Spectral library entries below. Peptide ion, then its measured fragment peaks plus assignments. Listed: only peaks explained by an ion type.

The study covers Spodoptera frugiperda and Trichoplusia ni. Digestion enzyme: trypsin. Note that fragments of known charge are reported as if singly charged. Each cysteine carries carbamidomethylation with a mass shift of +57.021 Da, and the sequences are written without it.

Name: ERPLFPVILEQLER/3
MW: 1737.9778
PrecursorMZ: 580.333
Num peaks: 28
120.0808 11 immonium F
169.1336 7 internal PV-CO
175.1190 11 y1
197.1287 3 internal PV
199.1808 4 internal IL-CO
217.1335 9 internal FP-CO
227.1743 3 internal IL
243.1342 4 internal LE
245.1277 4 internal FP
269.1242 3 b2-NH3
304.1619 8 y2
322.1801 2 b5^2
417.2465 5 y3
420.2444 3 b7^2
496.2888 12 b4
545.3041 26 y4
615.3622 14 a5
643.3571 100 b5
656.3350 3 y5-H2O
674.3480 70 y5
740.4103 16 b6
787.4322 87 y6
811.4834 28 a7
839.4791 88 b7
900.5162 68 y7
924.5717 13 a8
952.5642 21 b8
999.5844 4 y8
Posterior probability: 99%

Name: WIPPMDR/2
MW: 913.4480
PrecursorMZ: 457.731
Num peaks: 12
159.0921 4 immonium W
175.1192 8 y1
272.1760 35 a2
300.1711 3 b2
421.1870 2 y3
441.1811 3 internal PPMD
501.2146 1 y4-NH3
518.2399 37 y4
597.2826 5 y5-H2O
598.2687 5 y5-NH3
615.2925 100 y5
728.3779 2 y6
Posterior probability: 99%

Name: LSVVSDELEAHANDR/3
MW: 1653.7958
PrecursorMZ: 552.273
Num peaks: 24
159.1130 5 internal SV-CO
171.1497 8 internal VV-CO
173.1286 11 a2
175.1190 12 y1
183.1138 3 b2-H2O
187.1071 9 internal SV
199.1445 3 internal VV
201.1228 15 b2
203.0656 4 internal SD
282.1812 17 b3-H2O
300.1923 4 b3
332.1096 9 internal SDE
404.1924 4 y3
475.2278 15 y4
612.2831 17 y5
683.3223 35 y6
762.3616 3 y14-H2O^2
812.3641 35 y7
925.4468 14 y8
1169.5173 8 y10
1256.5522 100 y11
1337.6097 7 y12-H2O
1355.6219 66 y12
1454.6949 10 y13
Posterior probability: 99%

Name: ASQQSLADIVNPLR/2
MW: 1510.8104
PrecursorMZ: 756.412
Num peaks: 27
158.0931 2 y1-NH3
159.0765 3 b2
175.1188 11 y1
198.0877 3 internal SQ-H2O
201.1238 9 internal SL
211.1431 2 internal PL
216.0977 10 internal SQ
229.1178 4 internal DI
257.1245 7 internal QQ
269.1248 8 b3-H2O
300.1531 2 internal LAD
344.1561 4 internal SQQ
368.2296 4 y3-NH3
385.2552 27 y3
415.1943 3 b4
482.2719 3 y4-NH3
499.2999 22 y4
597.3008 3 b6-H2O
598.3691 28 y5
711.4547 33 y6
801.3695 3 b8
826.4795 51 y7
897.5169 100 y8
1010.5993 54 y9
1097.6298 91 y10
1225.6884 25 y11
1335.7290 6 y12-H2O
Posterior probability: 99%

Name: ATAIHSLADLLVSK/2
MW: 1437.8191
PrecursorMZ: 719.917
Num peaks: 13
129.1024 43 y1-H2O
130.0862 14 y1-NH3
147.1126 13 y1
226.1186 66 b3-H2O
234.1457 99 y2
333.2162 15 y3
494.2718 13 b5
541.8157 40 y10^2
880.4566 50 b9
945.5647 100 y9
993.5372 49 b10
1082.6238 38 y10
1106.6375 68 b11
Posterior probability: 99%